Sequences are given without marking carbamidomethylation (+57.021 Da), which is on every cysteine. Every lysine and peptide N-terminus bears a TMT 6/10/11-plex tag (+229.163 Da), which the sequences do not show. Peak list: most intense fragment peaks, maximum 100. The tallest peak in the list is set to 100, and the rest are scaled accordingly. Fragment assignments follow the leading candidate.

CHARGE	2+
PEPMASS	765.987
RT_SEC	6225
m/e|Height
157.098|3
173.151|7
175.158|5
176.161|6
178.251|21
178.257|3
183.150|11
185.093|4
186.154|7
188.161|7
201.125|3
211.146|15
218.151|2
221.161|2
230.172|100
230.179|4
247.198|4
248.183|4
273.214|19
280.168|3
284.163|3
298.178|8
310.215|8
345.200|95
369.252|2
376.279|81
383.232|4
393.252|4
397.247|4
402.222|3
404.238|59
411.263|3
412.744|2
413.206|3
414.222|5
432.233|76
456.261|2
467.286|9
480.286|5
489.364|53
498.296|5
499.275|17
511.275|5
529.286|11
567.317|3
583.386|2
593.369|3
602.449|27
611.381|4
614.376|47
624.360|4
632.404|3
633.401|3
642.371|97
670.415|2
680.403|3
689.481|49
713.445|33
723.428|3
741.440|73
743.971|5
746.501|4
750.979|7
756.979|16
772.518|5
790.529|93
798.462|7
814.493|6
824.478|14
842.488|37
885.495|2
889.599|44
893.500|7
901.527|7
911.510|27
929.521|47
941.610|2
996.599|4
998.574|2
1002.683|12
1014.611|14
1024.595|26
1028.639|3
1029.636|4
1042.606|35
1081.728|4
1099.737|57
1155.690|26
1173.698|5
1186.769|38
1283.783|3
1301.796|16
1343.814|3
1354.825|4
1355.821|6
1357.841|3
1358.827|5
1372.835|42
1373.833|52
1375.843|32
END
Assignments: 376.279 y1 +K; 489.364 y2 +L; 602.449 y3 +L; 689.481 y4 +S; 790.529 y5 +T; 889.599 y6 +V; 1002.683 y7 +L; 1099.737 y8 +P; 1186.769 y9 +S; 345.200 b1 +D; 432.233 b2 +S; 529.286 b3 +P; 642.371 b4 +L; 741.440 b5 +V; 842.488 b6 +T; 929.521 b7 +S; 1042.606 b8 +L; 1155.690 b9 +L; 772.518 y5-18; 1081.728 y8-18; 414.222 b2-18; 511.275 b3-18; 624.360 b4-18; 723.428 b5-18; 824.478 b6-18; 911.510 b7-18; 1024.595 b8-18; 404.238 a2; 614.376 a4; 713.445 a5; 814.493 a6; 901.527 a7; 1014.611 a8; 756.979 precursor-18^2+; 157.098 int SP-28; 183.150 int PL-28; 185.093 int SP; 201.125 int VT; 211.146 int PL; 280.168 int SPL-18; 298.178 int SPL; 310.215 int PLV; 397.247 int SPLV; 411.263 int PLVT; 498.296 int PLVTS; 611.381 int PLVTSL; 230.172 cleaved tag
Proposed sequence: DSPLVTSLLK, probability 0.99
Calculated mass: 1529.9434 Da
Bond coverage: 9 of 9
Organism: Desulfitobacterium hafniense
Neutral mass: 1529.959 Da
Order taken from the database: none

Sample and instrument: This sample is of Desulfitobacterium hafniense DCB-2 origin. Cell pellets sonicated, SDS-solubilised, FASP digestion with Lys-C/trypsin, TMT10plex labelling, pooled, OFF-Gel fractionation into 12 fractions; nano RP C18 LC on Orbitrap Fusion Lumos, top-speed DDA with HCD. The sample: strain: DCB-2; material: cells; extract: OFF-Gel peptide fraction; fraction: 04. Proteins were digested with trypsin. Instrument: Orbitrap Fusion Lumos; fragmentation: HCD.